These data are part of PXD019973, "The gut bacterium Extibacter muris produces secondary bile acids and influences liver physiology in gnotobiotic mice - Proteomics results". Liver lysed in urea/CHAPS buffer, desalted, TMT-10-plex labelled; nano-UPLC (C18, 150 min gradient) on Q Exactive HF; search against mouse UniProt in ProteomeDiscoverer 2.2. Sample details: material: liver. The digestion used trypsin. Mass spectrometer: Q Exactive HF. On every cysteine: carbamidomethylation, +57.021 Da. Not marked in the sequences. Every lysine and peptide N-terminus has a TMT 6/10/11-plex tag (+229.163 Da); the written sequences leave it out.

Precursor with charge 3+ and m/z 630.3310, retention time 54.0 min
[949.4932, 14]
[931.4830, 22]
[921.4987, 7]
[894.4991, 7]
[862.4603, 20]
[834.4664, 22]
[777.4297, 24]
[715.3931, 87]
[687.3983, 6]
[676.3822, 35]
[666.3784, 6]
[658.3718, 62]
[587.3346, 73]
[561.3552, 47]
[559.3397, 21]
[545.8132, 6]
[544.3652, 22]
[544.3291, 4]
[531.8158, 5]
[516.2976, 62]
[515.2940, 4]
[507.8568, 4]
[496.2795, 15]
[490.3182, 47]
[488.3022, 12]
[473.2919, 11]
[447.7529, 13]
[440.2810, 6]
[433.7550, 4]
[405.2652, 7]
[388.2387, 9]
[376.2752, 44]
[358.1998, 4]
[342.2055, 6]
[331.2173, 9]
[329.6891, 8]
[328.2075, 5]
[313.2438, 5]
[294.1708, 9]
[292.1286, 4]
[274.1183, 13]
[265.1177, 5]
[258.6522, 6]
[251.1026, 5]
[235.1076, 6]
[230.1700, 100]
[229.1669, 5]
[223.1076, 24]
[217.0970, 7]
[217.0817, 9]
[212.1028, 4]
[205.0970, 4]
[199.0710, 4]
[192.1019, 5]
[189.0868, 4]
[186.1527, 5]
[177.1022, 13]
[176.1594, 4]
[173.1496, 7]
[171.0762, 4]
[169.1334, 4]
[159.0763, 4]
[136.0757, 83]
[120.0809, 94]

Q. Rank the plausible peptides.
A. TGQAAGFSYTDANK, confident

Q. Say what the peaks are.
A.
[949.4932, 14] b8
[931.4830, 22] b8-H2O
[921.4987, 7] a8
[894.4991, 7] unassigned
[862.4603, 20] b7
[834.4664, 22] a7
[777.4297, 24] y5
[715.3931, 87] b6
[687.3983, 6] a6
[676.3822, 35] y4
[666.3784, 6] unassigned
[658.3718, 62] b5
[587.3346, 73] b4
[561.3552, 47] y3
[559.3397, 21] a4
[545.8132, 6] unassigned
[544.3652, 22] unassigned
[544.3291, 4] y3-NH3
[531.8158, 5] unassigned
[516.2976, 62] b3
[515.2940, 4] unassigned
[507.8568, 4] unassigned
[496.2795, 15] unassigned
[490.3182, 47] y2
[488.3022, 12] a3
[473.2919, 11] y2-NH3
[447.7529, 13] unassigned
[440.2810, 6] unassigned
[433.7550, 4] unassigned
[405.2652, 7] unassigned
[388.2387, 9] b2
[376.2752, 44] y1
[358.1998, 4] unassigned
[342.2055, 6] unassigned
[331.2173, 9] b1
[329.6891, 8] y4-H2O 2+
[328.2075, 5] unassigned
[313.2438, 5] unassigned
[294.1708, 9] unassigned
[292.1286, 4] internal GFS
[274.1183, 13] internal GFS-H2O
[265.1177, 5] internal YT
[258.6522, 6] unassigned
[251.1026, 5] internal SY
[235.1076, 6] internal FS
[230.1700, 100] intact tag
[229.1669, 5] unassigned
[223.1076, 24] internal SY-CO
[217.0970, 7] internal FS-H2O
[217.0817, 9] internal TD
[212.1028, 4] unassigned
[205.0970, 4] internal GF
[199.0710, 4] internal TD-H2O
[192.1019, 5] unassigned
[189.0868, 4] internal TD-CO
[186.1527, 5] unassigned
[177.1022, 13] internal GF-CO
[176.1594, 4] unassigned
[173.1496, 7] unassigned
[171.0762, 4] unassigned
[169.1334, 4] unassigned
[159.0763, 4] unassigned
[136.0757, 83] immonium Y
[120.0809, 94] immonium F